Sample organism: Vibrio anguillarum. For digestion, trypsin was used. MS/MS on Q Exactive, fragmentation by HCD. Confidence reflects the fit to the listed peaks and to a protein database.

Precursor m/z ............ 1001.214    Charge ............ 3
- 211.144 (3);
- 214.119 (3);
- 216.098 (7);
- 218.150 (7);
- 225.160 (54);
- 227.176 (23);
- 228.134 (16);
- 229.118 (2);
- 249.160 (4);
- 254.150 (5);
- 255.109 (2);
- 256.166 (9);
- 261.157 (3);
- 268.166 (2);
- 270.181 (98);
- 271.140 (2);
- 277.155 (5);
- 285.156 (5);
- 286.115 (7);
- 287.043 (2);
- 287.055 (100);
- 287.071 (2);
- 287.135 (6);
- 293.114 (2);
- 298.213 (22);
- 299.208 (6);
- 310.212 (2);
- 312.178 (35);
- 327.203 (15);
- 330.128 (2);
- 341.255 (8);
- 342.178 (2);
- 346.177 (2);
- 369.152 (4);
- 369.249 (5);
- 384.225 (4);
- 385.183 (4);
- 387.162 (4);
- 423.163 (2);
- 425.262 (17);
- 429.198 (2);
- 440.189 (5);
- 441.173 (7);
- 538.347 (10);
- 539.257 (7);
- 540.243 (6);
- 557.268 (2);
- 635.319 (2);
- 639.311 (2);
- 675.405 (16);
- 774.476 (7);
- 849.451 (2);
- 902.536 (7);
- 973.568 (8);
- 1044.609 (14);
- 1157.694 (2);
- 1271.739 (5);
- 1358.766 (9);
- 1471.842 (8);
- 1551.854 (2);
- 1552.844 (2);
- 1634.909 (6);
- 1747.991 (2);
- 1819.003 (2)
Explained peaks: 312.18: y2; 425.26: y3; 538.35: y4; 675.41: y5; 774.48: y6; 902.54: y7; 973.57: y8; 1044.61: y9; 1157.69: y10; 1271.74: y11; 1358.77: y12; 1471.84: y13; 1634.91: y14; 1747.99: y15; 270.18: b3; 369.25: b4; 341.26: a4; 214.12: internal VGG; 256.17: internal VVG; 271.14: internal AAQ; 286.12: internal GGGN; 287.14: internal NTA; 327.20: internal AVVG; 330.13: internal EEA; 384.23: internal IAAQ; 429.20: internal AVEE
Best match: VAVVGGGNTAVEEALYLSNIAAQVHLIHR
Probability: 99%
Other contenders: none
Formula: C133H217N39O40; Intensity explained: 48%; Protein: Thioredoxin reductase (trxB, A0ABD4QUY8); Protein's organism: Vibrio anguillarum; Observed mass: 3000.620 Da; Order taken from the database: V1-V3, G5-A14, H28-R29